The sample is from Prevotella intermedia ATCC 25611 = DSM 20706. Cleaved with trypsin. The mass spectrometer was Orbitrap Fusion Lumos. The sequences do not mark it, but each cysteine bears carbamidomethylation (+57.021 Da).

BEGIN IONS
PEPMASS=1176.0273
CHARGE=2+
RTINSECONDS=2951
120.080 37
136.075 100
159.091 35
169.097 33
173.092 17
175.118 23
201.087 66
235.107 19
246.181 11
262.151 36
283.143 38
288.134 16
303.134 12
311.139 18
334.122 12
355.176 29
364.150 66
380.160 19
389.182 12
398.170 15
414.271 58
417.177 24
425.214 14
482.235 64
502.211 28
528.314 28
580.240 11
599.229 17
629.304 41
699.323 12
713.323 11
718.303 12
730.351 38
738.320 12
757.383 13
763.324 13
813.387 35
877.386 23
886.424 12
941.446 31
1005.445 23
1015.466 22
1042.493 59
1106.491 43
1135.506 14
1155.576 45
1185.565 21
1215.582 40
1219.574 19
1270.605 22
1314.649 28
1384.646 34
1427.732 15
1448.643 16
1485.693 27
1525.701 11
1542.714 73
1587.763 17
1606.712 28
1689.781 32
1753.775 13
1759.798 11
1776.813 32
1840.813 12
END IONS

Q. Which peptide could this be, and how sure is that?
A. AEYFSFGTNDLTQM(ox)TFGYSR
Assignment confidence: 0.90

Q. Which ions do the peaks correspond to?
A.
| m/z | ion |
|---|---|
| 136.075 | immonium Y |
| 1542.714 | y14-CH4SO |
| 201.087 | b2 |
| 364.150 | b3 |
| 482.235 | y4 |
| 1042.493 | y9-CH4SO |
| 1155.576 | y10-CH4SO |
| 1106.491 | y9 |
| 629.304 | y5 |
| 730.351 | y6 |
| 120.080 | immonium F |
| 262.151 | y2 |
| 813.387 | y7-CH4SO |
| 1384.646 | y12-CH4SO |
| 1689.781 | y15-CH4SO |
| 1776.813 | y16-CH4SO |
| 941.446 | y8-CH4SO |
| 1606.712 | y14 |
| 1485.693 | y13-CH4SO |
| 877.386 | y7 |
| 1005.445 | y8 |
| 175.118 | y1 |
| 1270.605 | y11-CH4SO |
| 1219.574 | y10 |
| 380.160 | internal YFS-H2O |
| 173.092 | a2 |
| 1448.643 | y12 |
| 398.170 | internal YFS |
| 425.214 | y3 |
| 1753.775 | y15 |
| 1840.813 | y16 |
| 713.323 | y6-NH3 |
| 580.240 | b5-H2O |

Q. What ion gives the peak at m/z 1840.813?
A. The signal at m/z 1840.813 is annotated y16: the last 16 residues (SFGTNDLTQMTFGYSR), charge 1+.

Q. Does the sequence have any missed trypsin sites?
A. Count: 0.

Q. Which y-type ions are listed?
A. y1, y2, y3, y4, y5, y6, y7, y8, y9, y10, y12, y14, y15 and y16.

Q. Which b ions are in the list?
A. b2 and b3.